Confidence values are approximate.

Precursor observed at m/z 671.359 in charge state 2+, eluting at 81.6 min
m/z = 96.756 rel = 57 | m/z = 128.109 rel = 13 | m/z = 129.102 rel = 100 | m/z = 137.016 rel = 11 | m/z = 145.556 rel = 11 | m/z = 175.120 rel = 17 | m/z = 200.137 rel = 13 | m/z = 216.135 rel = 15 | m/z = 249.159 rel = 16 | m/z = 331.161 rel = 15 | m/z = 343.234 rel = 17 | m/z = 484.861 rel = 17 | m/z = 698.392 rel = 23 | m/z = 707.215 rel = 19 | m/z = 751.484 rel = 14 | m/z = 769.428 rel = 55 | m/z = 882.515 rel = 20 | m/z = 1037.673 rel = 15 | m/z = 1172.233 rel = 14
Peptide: KSDELAAINPQR - confident, 99%
PTMs: none
Monoisotopic mass: 1340.7048 Da
Matched intensity: 32%
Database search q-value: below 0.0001
Peak assignments: 175.120 [y1+]; 216.135 [b2+]; 331.161 [b3+]; 698.392 [y6+]; 769.428 [y7+]; 882.515 [y8+]

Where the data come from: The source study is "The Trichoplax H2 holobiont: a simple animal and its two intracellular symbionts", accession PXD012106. Material from Trichoplax sp. H2 was analysed. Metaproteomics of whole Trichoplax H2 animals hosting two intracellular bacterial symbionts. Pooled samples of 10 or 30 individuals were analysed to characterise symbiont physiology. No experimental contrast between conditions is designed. Experimental condition: material: whole animals. Peptides were produced with trypsin as the protease. The mass spectrometer used was Q Exactive, with HCD as the fragmentation method.